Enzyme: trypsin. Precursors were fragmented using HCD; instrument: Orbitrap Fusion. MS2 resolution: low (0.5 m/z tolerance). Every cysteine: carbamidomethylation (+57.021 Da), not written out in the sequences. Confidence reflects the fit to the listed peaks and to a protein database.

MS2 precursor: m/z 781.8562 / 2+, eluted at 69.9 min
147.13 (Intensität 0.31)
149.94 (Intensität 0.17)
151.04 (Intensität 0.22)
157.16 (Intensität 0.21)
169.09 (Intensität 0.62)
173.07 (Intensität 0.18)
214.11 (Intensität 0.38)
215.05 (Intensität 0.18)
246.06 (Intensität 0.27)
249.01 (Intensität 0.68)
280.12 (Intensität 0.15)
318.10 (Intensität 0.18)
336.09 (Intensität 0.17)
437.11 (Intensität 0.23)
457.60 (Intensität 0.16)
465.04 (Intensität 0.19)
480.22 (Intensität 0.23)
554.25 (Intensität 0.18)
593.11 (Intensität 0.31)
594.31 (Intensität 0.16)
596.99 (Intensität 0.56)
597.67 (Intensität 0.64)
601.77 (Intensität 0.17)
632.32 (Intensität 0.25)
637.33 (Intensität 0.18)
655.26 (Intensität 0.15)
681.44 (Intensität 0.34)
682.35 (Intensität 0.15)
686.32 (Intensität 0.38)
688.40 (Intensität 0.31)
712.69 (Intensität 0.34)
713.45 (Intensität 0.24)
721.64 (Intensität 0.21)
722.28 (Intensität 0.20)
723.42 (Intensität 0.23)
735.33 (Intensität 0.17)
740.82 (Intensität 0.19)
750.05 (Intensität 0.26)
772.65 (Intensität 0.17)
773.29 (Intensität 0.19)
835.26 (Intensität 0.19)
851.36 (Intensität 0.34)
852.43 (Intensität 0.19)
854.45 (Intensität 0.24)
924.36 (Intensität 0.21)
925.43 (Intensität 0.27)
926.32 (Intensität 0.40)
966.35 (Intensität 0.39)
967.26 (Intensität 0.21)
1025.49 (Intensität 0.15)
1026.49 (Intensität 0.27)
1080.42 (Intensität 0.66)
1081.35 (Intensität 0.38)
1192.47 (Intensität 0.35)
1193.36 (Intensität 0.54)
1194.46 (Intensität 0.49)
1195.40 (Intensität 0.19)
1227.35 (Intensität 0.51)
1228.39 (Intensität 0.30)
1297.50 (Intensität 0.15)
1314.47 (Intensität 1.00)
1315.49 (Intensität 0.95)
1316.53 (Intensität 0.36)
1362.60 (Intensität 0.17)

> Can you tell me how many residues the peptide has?
13 residues in total.

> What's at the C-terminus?
Lysine, symbol K.

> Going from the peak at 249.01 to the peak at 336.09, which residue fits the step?
Between the peaks lies a gap of 87.08, matching serine (S), for which the residue mass is 87.03.

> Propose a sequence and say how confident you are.
TM(+15.99)SFNDEELSFVK
Reliability: 0.99

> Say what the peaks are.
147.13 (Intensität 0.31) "y1+"
149.94 (Intensität 0.17) "unassigned"
151.04 (Intensität 0.22) "unassigned"
157.16 (Intensität 0.21) "unassigned"
169.09 (Intensität 0.62) "unassigned"
173.07 (Intensität 0.18) "unassigned"
214.11 (Intensität 0.38) "unassigned"
215.05 (Intensität 0.18) "unassigned"
246.06 (Intensität 0.27) "y2+"
249.01 (Intensität 0.68) "b2+"
280.12 (Intensität 0.15) "unassigned"
318.10 (Intensität 0.18) "b3-H2O+"
336.09 (Intensität 0.17) "b3+"
437.11 (Intensität 0.23) "unassigned"
457.60 (Intensität 0.16) "unassigned"
465.04 (Intensität 0.19) "b4-H2O+"
480.22 (Intensität 0.23) "y4+"
554.25 (Intensität 0.18) "unassigned"
593.11 (Intensität 0.31) "y5+"
594.31 (Intensität 0.16) "y5+ isotope"
596.99 (Intensität 0.56) "b5+"
597.67 (Intensität 0.64) "unassigned"
601.77 (Intensität 0.17) "unassigned"
632.32 (Intensität 0.25) "unassigned"
637.33 (Intensität 0.18) "unassigned"
655.26 (Intensität 0.15) "unassigned"
681.44 (Intensität 0.34) "unassigned"
682.35 (Intensität 0.15) "unassigned"
686.32 (Intensität 0.38) "unassigned"
688.40 (Intensität 0.31) "unassigned"
712.69 (Intensität 0.34) "unassigned"
713.45 (Intensität 0.24) "unassigned"
721.64 (Intensität 0.21) "unassigned"
722.28 (Intensität 0.20) "y6+"
723.42 (Intensität 0.23) "unassigned"
735.33 (Intensität 0.17) "unassigned"
740.82 (Intensität 0.19) "unassigned"
750.05 (Intensität 0.26) "unassigned"
772.65 (Intensität 0.17) "precursor-H2O++"
773.29 (Intensität 0.19) "unassigned"
835.26 (Intensität 0.19) "unassigned"
851.36 (Intensität 0.34) "y7+"
852.43 (Intensität 0.19) "y7+ isotope"
854.45 (Intensität 0.24) "unassigned"
924.36 (Intensität 0.21) "unassigned"
925.43 (Intensität 0.27) "unassigned"
926.32 (Intensität 0.40) "unassigned"
966.35 (Intensität 0.39) "y8+"
967.26 (Intensität 0.21) "y8+ isotope"
1025.49 (Intensität 0.15) "unassigned"
1026.49 (Intensität 0.27) "unassigned"
1080.42 (Intensität 0.66) "y9+"
1081.35 (Intensität 0.38) "y9+ isotope"
1192.47 (Intensität 0.35) "unassigned"
1193.36 (Intensität 0.54) "unassigned"
1194.46 (Intensität 0.49) "unassigned"
1195.40 (Intensität 0.19) "unassigned"
1227.35 (Intensität 0.51) "y10+"
1228.39 (Intensität 0.30) "y10+ isotope"
1297.50 (Intensität 0.15) "y11-NH3+"
1314.47 (Intensität 1.00) "y11+"
1315.49 (Intensität 0.95) "y11+ isotope"
1316.53 (Intensität 0.36) "unassigned"
1362.60 (Intensität 0.17) "unassigned"

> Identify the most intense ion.
The peak at m/z 1314.47 is the ion y11+, which here means the last 11 residues (SFNDEELSFVK), charge 1+.

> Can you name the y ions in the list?
y1, y2, y4, y5, y6, y7, y8, y9, y10 and y11.

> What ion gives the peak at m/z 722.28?
The peak at m/z 722.28 belongs to y6+, i.e. the last 6 residues (ELSFVK), charge 1+.